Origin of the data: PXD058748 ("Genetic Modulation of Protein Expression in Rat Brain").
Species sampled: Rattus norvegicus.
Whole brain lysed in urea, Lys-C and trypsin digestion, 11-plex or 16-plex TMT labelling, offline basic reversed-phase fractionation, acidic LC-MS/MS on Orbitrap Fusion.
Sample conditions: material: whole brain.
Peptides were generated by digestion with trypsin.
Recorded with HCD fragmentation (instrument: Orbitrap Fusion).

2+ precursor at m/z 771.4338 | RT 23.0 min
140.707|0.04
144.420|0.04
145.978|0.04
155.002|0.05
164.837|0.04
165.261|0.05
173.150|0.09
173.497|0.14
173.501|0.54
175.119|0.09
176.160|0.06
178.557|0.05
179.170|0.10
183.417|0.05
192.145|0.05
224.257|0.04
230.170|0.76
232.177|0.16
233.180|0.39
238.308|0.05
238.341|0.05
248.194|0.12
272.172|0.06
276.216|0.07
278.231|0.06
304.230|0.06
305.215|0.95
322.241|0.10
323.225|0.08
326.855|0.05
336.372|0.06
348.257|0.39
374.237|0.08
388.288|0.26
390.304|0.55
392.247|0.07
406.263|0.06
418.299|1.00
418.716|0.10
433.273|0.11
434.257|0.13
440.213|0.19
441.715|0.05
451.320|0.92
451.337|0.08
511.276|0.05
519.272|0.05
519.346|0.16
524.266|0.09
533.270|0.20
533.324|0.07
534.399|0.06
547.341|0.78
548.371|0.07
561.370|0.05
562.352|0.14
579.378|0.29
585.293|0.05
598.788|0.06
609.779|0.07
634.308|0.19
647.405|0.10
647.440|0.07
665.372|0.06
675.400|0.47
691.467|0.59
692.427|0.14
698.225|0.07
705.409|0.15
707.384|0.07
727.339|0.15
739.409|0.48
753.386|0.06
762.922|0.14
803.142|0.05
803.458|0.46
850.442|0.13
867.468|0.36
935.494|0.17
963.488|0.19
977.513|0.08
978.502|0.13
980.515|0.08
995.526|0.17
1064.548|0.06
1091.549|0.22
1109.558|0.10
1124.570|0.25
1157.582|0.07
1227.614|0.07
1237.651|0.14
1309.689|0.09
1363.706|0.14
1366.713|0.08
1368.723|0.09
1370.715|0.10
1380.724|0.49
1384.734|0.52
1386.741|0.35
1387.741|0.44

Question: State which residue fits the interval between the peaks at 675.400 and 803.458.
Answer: Here the gap is 128.058, a match for glutamine (Q) with its residue mass of 128.059.

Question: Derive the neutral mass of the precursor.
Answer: Neutral mass: 1540.853 Da; formula: (m/z − 1.00728) × 2.

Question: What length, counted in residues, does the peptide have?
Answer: Residue count: 7.

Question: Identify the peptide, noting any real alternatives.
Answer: [TMTpro]-LEQQC[Carbamidomethyl]QK[TMTpro] (99%)

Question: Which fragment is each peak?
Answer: 451.320 -> y1, 579.378 -> y2, 739.409 -> y3, 867.468 -> y4, 995.526 -> y5, 1124.570 -> y6, 418.299 -> b1, 547.341 -> b2, 675.400 -> b3, 803.458 -> b4, 963.488 -> b5, 1091.549 -> b6, 561.370 -> y2-H2O, 562.352 -> y2-NH3, 850.442 -> y4-NH3, 978.502 -> y5-NH3, 390.304 -> a1, 519.346 -> a2, 647.405 -> a3, 935.494 -> a5, 762.922 -> p-NH3 2+, 305.215 -> cleaved tag

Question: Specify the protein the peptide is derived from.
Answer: Exocyst complex component 5 (Exoc5, P97878), residues 67 to 73.

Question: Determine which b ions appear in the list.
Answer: b1, b2, b3, b4, b5 and b6.

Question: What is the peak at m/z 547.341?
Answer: It is b2 at m/z 547.341: the first 2 residues (LE), charge 1+.

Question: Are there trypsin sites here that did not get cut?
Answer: No missed cleavages.